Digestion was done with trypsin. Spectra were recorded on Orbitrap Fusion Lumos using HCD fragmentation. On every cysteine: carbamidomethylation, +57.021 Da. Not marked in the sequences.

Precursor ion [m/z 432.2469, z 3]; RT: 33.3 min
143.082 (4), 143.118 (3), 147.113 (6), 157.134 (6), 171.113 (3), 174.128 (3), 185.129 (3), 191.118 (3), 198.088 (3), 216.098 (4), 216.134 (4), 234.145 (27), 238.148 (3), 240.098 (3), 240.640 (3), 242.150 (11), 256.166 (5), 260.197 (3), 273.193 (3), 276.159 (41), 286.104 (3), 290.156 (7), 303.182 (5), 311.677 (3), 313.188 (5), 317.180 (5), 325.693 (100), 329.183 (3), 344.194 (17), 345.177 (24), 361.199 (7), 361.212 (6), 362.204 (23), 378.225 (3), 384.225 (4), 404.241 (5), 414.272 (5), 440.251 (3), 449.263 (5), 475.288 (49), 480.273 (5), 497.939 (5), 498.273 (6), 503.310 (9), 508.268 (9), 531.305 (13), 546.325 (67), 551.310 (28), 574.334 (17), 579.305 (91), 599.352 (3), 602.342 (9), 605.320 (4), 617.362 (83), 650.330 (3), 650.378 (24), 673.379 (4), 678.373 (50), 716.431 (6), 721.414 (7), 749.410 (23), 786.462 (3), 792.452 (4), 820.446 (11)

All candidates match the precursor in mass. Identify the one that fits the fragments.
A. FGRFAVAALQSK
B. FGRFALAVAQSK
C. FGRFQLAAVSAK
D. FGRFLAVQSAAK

Answer: A (FGRFAVAALQSK).

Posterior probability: 99%
Peak identities:
143.082,internal-AA
143.118,internal-AV-28
147.113,y1
157.134,internal-AL-28
171.113,internal-AV
185.129,internal-AL
198.088,internal-QS-18
216.098,internal-QS
216.134,y2-18
234.145,y2
238.148,y4(2+)
242.150,internal-LQ
256.166,internal-AAL
290.156,b5(2+)
313.188,internal-ALQ
329.183,internal-LQS
344.194,y3-18
345.177,y3-17
361.199,b3
362.204,y3
384.225,internal-AALQ
475.288,y4
480.273,a4
508.268,b4
531.305,b10(2+)
546.325,y5
551.310,a5
574.334,y11(2+)
579.305,b5
599.352,y6-18
617.362,y6
650.378,a6
678.373,b6
716.431,y7
721.414,a7
749.410,b7
792.452,a8
820.446,b8